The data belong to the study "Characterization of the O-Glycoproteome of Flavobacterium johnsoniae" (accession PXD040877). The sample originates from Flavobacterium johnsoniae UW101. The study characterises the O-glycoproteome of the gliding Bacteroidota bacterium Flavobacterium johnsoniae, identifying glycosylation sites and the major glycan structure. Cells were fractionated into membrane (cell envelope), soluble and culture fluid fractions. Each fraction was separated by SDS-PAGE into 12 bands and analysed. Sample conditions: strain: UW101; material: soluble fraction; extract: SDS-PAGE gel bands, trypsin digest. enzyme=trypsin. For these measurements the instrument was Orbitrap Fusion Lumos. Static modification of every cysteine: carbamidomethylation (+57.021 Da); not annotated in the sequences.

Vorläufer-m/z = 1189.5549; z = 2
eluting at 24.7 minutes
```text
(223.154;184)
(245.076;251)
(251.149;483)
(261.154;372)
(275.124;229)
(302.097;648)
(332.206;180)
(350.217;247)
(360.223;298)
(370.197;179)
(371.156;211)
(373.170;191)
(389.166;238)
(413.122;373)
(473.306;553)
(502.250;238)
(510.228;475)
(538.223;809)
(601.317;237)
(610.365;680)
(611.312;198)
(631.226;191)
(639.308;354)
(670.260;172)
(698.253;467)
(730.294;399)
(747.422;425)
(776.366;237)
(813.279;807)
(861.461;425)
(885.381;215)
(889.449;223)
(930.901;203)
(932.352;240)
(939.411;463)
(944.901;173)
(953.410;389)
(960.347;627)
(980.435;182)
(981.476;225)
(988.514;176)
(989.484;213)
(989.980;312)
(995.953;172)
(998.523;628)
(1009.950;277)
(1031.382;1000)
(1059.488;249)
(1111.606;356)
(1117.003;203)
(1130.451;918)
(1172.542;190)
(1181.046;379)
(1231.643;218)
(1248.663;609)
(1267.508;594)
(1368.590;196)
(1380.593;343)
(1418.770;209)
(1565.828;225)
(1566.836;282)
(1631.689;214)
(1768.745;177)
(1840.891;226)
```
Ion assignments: 261.154 y2, 360.223 y3, 473.306 y4, 610.365 y5, 747.422 y6, 861.461 y7, 998.523 y8, 1111.606 y9, 1248.663 y10, 1418.770 y12, 1565.828 y13, 1840.891 y15, 989.484 y16²⁺, 245.076 b2, 302.097 b3, 538.223 b5, 698.253 b6, 813.279 b7, 960.347 b8, 1031.382 b9, 1130.451 b10, 1267.508 b11, 1380.593 b12, 1631.689 b14, 1768.745 b15, 953.410 b16²⁺, 1009.950 b17²⁺, 1059.488 b18²⁺, 1231.643 y10-NH3, 944.901 b16-NH3²⁺, 510.228 a5, 670.260 a6, 932.352 a8, 1181.046 p-NH3²⁺, 223.154 int(HL-CO), 251.149 int(HL), 275.124 int(HH), 350.217 int(VHL), 389.166 int(HNH), 413.122 int(HCD), 502.250 int(HLHN), 989.980 y16²⁺+i, 1566.836 y13+i
Peptide: DEGVHCDFAVHLHNHHLVNK
Conf.: firm, 99%
Modifications: only the fixed ones | Molecular formula: C103H152N34O30S | Calculated mass: 2377.1134 Da | Backbone bonds with an ion: 17 of 19 | From protein: ribonucleoside-diphosphate reductase (Fjoh_0522, A5FMM1) | Organism: Flavobacterium johnsoniae | Residues the ladder does not order: D1-E2, N19-K20